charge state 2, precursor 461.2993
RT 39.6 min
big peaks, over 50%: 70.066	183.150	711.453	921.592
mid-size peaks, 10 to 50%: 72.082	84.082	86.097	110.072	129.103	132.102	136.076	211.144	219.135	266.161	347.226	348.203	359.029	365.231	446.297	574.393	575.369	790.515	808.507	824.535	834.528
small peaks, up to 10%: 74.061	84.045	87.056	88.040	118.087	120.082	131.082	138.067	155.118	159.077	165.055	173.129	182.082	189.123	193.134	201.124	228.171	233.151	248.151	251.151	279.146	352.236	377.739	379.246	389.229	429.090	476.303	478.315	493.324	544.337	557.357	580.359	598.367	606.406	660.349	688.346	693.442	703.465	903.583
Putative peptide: PLHKVKSL (prob. 99%)
PTMs: none | Molecular formula: C43H76N12O10 | Monoisotopic mass: 920.5807 Da | Precursor mass error: +3.6 ppm | Intensity explained: 76% | Bond coverage: 7 of 7 | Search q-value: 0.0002 | Neutral mass: 920.584 Da | Residues the ladder does not order: none
Explained peaks:
ion	m/z
y6	711.453
Imm-P	70.066
a2	183.150
p	921.592
Imm-L/I	86.097
Imm-H	110.072
y7	824.535
y5	574.393
y2	219.135
internal-HK	266.161
b2	211.144
y3	347.226
Imm-K-NH3	84.082
y1	132.102
Imm-V	72.082
internal-HKV	365.231
b3	348.203
b5	575.369
y4	446.297
b6++	352.236
internal-HKVK	493.324
b4	476.303
internal-LH	251.151
b5-H2O	557.357
internal-KV	228.171
y2-H2O	201.124
y6-H2O	693.442
internal-LHKV	478.315
internal-LHK	379.246
b6	703.465
b2-H2O	193.134

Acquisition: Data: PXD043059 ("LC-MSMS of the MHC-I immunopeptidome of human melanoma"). Sample organism: Homo sapiens. Conditions of this sample: extract: MHC class I immunoprecipitated peptides. No protease was added before measurement. Spectrometer: orbitrap.